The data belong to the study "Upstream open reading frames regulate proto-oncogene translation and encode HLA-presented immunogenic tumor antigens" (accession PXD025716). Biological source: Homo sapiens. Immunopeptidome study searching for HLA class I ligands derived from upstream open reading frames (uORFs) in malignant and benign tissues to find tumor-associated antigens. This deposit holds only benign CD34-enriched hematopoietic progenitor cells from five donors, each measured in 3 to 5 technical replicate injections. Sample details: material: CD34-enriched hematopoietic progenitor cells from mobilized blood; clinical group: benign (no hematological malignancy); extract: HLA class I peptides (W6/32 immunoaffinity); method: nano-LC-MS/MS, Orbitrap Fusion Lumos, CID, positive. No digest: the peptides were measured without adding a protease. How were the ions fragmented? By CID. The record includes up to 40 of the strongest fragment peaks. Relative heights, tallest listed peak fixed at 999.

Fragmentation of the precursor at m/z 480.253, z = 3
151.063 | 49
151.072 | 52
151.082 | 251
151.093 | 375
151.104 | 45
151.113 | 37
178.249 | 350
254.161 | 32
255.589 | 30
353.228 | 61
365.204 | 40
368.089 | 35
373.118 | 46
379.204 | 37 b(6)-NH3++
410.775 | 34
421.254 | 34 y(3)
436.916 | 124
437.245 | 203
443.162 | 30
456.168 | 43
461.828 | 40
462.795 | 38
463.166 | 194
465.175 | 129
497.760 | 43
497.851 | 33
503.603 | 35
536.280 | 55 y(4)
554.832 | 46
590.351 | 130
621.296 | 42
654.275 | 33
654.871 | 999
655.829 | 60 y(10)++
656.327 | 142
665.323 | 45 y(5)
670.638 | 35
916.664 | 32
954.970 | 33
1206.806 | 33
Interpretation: KFRENVEDVFR (0.90)
Modifications: none
Molecular formula: C64H99N19O19
Theoretical neutral mass: 1437.7365 Da
Matched intensity: 6%
Backbone bonds with an ion: 4 of 10
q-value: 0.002
From protein: Rho-related GTP-binding protein RhoF (RHOF, Q9HBH0)
Position in protein: 176-186
Protein's organism: Homo sapiens
Neutral mass: 1437.737 Da